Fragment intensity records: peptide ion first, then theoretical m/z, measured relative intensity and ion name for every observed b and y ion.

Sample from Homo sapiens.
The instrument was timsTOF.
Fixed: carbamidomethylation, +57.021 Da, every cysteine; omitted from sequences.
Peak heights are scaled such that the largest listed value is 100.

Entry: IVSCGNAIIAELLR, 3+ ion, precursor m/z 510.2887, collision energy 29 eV
401.287 75 <y3>
460.222 33 <b4>
517.244 29 <b5>
530.330 39 <y4>
601.367 54 <y5>
631.287 36 <b6>
702.324 56 <b7>
714.451 100 <y6>
815.408 23 <b8>
827.535 55 <y7>
898.572 18 <y8>

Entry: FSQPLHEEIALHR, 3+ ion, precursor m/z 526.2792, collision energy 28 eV
235.108 28 <b2>
312.178 48 <y2>
425.262 75 <y3>
496.299 26 <y4>
502.767 38 <y8^2+>
559.309 22 <y9^2+>
607.836 100 <y10^2+>
609.383 15 <y5>
671.865 52 <y11^2+>
715.381 90 <y12^2+>
738.426 20 <y6>
867.468 35 <y7>
968.447 22 <b8>
1004.527 16 <y8>
1117.611 30 <y9>
1152.568 18 <b10>
1214.664 19 <y10>

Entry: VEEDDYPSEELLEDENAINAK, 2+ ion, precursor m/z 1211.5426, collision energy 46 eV
332.193 58 <y3>
445.277 100 <y4>
516.314 49 <y5>
588.215 69 <b5>
630.357 49 <y6>
751.278 76 <b6>
874.427 85 <y8>
935.363 53 <b8>
1003.469 54 <y9>
1064.406 63 <b9>
1116.553 37 <y10>
1193.448 43 <b10>
1229.637 78 <y11>
1306.532 78 <b11>
1358.680 34 <y12>
1419.616 44 <b12>